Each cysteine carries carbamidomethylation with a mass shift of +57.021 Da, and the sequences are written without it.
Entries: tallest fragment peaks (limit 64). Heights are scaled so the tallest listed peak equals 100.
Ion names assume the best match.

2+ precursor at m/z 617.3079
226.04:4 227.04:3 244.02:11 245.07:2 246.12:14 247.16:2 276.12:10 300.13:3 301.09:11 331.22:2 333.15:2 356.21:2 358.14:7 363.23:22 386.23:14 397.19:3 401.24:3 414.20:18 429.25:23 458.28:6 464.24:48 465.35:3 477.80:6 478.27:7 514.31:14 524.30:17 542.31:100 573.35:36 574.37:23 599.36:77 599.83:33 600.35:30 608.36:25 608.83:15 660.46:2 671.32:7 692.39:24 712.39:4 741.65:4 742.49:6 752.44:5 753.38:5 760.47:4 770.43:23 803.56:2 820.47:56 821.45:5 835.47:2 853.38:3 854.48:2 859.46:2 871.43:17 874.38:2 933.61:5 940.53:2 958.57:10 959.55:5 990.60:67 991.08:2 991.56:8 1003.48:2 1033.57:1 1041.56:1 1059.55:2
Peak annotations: 226.04 is b2-H2O, 244.02 is b2, 276.12 is y2, 301.09 is b3, 363.23 is y3, 386.23 is a4, 397.19 is b4-NH3, 414.20 is b4, 464.24 is y4, 465.35 is y4 isotope, 514.31 is a5, 524.30 is b5-H2O, 542.31 is b5, 608.36 is precursor-H2O 2+, 671.32 is b6, 692.39 is y6, 742.49 is a7, 752.44 is b7-H2O, 770.43 is b7, 820.47 is y7, 821.45 is y7 isotope, 853.38 is b8-H2O, 871.43 is b8, 933.61 is y8, 940.53 is b9-H2O, 958.57 is b9, 959.55 is b9 isotope, 990.60 is y9, 1041.56 is b10-H2O, 1059.55 is b10
First choice: DQGLQEVTSTR
ID confidence: 99%
Mods: none; Elemental formula: C49H84N16O21; Precursor mass error: +1.3 ppm; Share of listed intensity explained: 62%; Backbone bonds with an ion: 9 of 10; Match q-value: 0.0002; Protein match: AAA family ATPase (BAE27_02975, A0A1E7YPT4); Neutral mass: 1232.601 Da; Stretches of unproven order: D1-Q2

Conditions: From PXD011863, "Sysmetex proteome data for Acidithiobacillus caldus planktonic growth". The sample analysed here came from Acidithiobacillus caldus. Proteolytic enzyme: trypsin. Mass spectrometer used: LTQ Orbitrap Elite. MS2 resolution: low (0.5 m/z tolerance).